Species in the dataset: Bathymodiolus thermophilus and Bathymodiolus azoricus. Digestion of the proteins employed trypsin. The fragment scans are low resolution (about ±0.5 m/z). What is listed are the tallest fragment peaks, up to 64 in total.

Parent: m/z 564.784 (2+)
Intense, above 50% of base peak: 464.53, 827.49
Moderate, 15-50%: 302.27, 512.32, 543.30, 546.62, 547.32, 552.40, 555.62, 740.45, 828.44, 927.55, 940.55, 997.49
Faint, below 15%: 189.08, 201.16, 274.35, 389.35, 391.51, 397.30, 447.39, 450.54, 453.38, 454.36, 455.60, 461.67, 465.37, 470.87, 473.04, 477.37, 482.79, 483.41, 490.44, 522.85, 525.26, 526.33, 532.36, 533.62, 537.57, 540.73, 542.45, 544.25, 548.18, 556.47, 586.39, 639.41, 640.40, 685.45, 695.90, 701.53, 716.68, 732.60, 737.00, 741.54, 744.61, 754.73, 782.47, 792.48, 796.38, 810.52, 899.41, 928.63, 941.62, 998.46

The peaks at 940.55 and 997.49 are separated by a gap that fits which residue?
The observed gap, 56.94, agrees with the residue mass of glycine (G), 57.02.

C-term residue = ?
K, lysine.

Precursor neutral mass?
The value is 1127.553 Da, the product of (m/z − 1.00728) and 2.

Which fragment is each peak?
397.30 [y3 +SYK], 526.33 [y4 +E], 639.41 [y5 +L], 740.45 [y6 +T], 827.49 [y7 +S], 940.55 [y8 +I], 470.87 [y8++], 997.49 [y9 +G], 189.08 [b2 +MG], 302.27 [b3 +I], 389.35 [b4 +S], 810.52 [y7-NH3], 274.35 [a3], 640.40 [y5 M+1], 741.54 [y6 M+1], 828.44 [y7 M+1], 941.62 [y8 M+1], 998.46 [y9 M+1]

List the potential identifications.
MGISTLESYK 0.99